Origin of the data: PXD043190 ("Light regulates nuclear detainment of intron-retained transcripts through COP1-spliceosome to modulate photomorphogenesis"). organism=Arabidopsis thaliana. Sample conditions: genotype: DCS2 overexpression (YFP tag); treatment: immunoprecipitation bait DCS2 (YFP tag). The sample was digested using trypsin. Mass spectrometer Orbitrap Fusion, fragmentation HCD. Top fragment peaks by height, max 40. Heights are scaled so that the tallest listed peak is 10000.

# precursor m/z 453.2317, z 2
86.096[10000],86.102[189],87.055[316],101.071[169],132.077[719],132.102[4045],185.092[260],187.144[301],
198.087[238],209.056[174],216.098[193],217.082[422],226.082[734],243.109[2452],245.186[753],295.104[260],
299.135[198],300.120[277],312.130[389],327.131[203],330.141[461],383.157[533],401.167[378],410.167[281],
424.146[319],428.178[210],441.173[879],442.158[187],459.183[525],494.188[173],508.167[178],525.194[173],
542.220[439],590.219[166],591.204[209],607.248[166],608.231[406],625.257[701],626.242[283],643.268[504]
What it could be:
1) NQSETTLL (prob. 0.99)
PTMs: none
Matched intensity: 77%
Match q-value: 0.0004
Termini: one end was not made by the enzyme
Residues whose order the peaks leave open: N1-Q2
Fragment matches: imm L/I at 86.096 | y1 at 132.102 | b2 at 243.109 | b4-H2O at 441.173 | y2 at 245.186 | b2-NH3 at 226.082 | b4 at 459.183 | b6-H2O at 643.268 | b3 at 330.141 | b5-H2O at 542.220 | int SE at 217.082 | b3-H2O at 312.130 | a1 at 87.055 | int QS-H2O at 198.087 | int QS at 216.098 | b4-NH3 at 442.158 | imm Q at 101.071